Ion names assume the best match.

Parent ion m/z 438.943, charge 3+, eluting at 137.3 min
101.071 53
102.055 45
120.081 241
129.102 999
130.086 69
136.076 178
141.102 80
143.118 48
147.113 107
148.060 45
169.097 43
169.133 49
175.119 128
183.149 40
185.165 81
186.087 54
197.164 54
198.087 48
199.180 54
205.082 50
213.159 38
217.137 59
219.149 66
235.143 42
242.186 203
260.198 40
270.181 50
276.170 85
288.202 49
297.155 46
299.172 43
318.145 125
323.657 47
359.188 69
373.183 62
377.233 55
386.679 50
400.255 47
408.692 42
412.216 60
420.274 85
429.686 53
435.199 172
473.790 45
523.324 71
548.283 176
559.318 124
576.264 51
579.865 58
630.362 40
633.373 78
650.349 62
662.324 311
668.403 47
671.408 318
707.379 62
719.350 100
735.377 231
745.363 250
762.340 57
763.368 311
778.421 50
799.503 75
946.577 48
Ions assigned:
y1 +K	147.11
y2 +L	260.20
y6	671.41
y7 +K	799.50
y7^2	400.26
y8 +F	946.58
y8^2	473.79
y9^2 +V	523.32
y10^2 +L	579.87
b2 +[Carbamidomethyl]-VL	270.18
y1-17	130.09
a1	129.10
a2	242.19
internal PSQV	412.22
immonium Q	101.07
immonium F	120.08
Match: [Carbamidomethyl]-VLVFKPSQVLK
ID confidence: 80%

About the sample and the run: Enzymatic digestion was performed using trypsin. For these measurements the instrument was Q Exactive and fragmentation was done by HCD.